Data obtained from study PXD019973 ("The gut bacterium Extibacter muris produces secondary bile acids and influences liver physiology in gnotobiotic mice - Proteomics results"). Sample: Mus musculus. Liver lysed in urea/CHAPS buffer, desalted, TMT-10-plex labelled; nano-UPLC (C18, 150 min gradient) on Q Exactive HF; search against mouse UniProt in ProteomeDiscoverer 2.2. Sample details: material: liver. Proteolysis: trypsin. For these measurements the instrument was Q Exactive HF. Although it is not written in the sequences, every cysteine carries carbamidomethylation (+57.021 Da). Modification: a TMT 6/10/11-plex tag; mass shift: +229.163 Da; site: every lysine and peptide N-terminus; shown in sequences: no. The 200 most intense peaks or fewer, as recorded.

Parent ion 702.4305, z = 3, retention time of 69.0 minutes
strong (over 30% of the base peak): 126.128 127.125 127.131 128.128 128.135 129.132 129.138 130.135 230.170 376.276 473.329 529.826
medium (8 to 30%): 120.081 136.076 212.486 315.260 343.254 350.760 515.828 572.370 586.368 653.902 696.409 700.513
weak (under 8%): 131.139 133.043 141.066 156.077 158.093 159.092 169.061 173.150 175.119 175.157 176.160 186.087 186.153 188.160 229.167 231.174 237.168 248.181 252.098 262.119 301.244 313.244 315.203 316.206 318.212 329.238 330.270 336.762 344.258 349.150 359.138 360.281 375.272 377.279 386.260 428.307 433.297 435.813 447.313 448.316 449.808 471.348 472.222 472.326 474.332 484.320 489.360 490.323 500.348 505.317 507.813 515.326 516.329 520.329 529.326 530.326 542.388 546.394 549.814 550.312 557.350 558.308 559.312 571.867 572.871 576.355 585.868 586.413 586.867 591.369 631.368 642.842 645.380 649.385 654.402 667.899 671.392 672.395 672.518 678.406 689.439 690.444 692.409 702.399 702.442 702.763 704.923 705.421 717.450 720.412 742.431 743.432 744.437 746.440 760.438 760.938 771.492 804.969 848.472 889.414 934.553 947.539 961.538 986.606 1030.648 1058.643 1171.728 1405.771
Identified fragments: 126.128 -> reporter ion | 127.125 -> reporter ion | 127.131 -> reporter ion | 128.128 -> reporter ion | 128.135 -> reporter ion | 129.132 -> reporter ion | 129.138 -> reporter ion | 130.135 -> reporter ion | 131.139 -> reporter ion | 133.043 -> C(cam) immonium | 136.076 -> Y immonium | 158.093 -> internal-GQ-CO | 186.087 -> internal-GQ | 230.170 -> whole tag | 231.174 -> whole tag M+1 | 237.168 -> y2++ | 315.260 -> a1 | 343.254 -> b1 | 344.258 -> b1 M+1 | 349.150 -> internal-YGQ | 350.760 -> b2++ | 359.138 -> internal-PTC | 376.276 -> y1 | 377.279 -> y1 M+1 | 449.808 -> b4++ | 472.222 -> internal-PTCL | 473.329 -> y2 | 474.332 -> y2 M+1 | 529.826 -> b5++ | 530.326 -> b5++ M+1 | 586.368 -> b6++ | 586.413 -> y3 | 586.867 -> b6++ M+1 | 667.899 -> b7++ | 672.518 -> a2 | 696.409 -> b8++ | 700.513 -> b2 | 760.438 -> b9++ | 760.938 -> b9++ M+1 | 771.492 -> y5 | 934.553 -> y6 | 1030.648 -> a5 | 1058.643 -> b5 | 1171.728 -> b6 | 1405.771 -> y10
Best hit: LKPTCLYGQLPK
Confidence: very strong, 99%
Modifications: only the fixed ones; Molecular formula: C89[13C]12H168N19[15N]3O23S; Theoretical neutral mass: 2104.2687 Da; Precursor error: +0.5 ppm; Intensity explained: 74%; Bond coverage: 10 of 11; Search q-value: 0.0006; Measured neutral mass: 2104.270 Da; Residues whose order the peaks leave open: P3-T4